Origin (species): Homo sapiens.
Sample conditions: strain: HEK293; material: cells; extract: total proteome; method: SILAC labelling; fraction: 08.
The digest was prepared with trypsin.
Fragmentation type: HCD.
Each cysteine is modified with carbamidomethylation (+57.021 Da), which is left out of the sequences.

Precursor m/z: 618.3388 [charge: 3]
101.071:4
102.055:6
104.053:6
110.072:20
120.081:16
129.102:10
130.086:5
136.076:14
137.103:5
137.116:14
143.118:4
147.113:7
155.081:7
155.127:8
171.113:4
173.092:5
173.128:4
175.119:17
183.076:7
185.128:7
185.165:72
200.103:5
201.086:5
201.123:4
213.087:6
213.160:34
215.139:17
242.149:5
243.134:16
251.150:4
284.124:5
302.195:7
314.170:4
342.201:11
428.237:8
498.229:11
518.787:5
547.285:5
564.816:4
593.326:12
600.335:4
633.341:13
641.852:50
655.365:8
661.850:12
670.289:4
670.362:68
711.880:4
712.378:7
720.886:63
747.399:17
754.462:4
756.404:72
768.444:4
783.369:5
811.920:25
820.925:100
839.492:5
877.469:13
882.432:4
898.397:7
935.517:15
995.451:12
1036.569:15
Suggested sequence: VLEATGPGGSQAINNLRR (99%)
Mods: none | Mass error: +1.7 ppm | Protein match: Centrosomal protein of 131 kDa (CEP131, Q9UPN4) | Protein positions: 58-75 | Neutral mass: 1851.995 Da
Assignments: 175.119: y1, 564.816: y10²⁺, 593.326: y11²⁺, 641.852: y12²⁺, 670.362: y13²⁺, 720.886: y14²⁺, 756.404: y15²⁺, 820.925: y16²⁺, 877.469: y17²⁺, 213.160: b2, 342.201: b3, 655.365: y5-NH3, 768.444: y6-NH3, 839.492: y7-NH3, 633.341: y12-NH3²⁺, 661.850: y13-NH3²⁺, 711.880: y14-H2O²⁺, 712.378: y14-NH3²⁺, 747.399: y15-H2O²⁺, 811.920: y16-H2O²⁺, 185.165: a2, 155.081: internal GP, 173.092: internal AT, 183.076: internal EA-H2O, 185.128: internal AI, 200.103: internal QA, 201.086: internal EA, 215.139: internal LE-CO, 243.134: internal LE, 314.170: internal LEA, 498.229: internal PGGSQA, 101.071: immonium Q, 102.055: immonium E